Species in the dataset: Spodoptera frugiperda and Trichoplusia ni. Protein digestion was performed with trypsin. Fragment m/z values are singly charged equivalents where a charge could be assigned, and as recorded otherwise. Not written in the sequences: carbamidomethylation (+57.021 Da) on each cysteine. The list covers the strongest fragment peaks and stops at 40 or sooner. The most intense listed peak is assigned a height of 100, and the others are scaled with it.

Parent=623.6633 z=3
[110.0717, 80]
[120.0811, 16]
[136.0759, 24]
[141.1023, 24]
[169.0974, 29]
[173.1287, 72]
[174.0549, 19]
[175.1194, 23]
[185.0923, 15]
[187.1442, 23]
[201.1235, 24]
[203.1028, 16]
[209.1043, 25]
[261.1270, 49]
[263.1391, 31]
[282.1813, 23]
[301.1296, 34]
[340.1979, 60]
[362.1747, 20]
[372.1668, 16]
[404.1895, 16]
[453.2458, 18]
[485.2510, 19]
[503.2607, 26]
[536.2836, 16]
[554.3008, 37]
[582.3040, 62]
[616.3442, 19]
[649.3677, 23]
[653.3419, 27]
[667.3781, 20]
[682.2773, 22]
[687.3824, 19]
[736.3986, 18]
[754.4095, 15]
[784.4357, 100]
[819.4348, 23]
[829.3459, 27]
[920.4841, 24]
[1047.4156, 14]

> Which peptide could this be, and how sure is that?
TTLHTLSTTEPALYHAL, probability 99%

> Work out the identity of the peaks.
784.4357 = y7; 110.0717 = immonium H; 173.1287 = int. LS-CO; 582.3040 = int. PALYH; 340.1979 = y3; 301.1296 = int. YH; 169.0974 = int. PA; 653.3419 = int. PALYHA; 503.2607 = y4; 209.1043 = int. HA; 136.0759 = immonium Y; 201.1235 = int. LS; 141.1023 = int. PA-CO; 282.1813 = int. PAL; 649.3677 = b6-H2O; 667.3781 = b6; 687.3824 = y6; 616.3442 = y5; 485.2510 = y4-H2O; 736.3986 = b7-H2O; 453.2458 = b4; 536.2836 = b5-H2O; 203.1028 = b2; 372.1668 = int. YHA; 185.0923 = b2-H2O; 754.4095 = b7

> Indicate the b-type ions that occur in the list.
b2, b4, b6 and b7.

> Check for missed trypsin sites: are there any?
None were missed.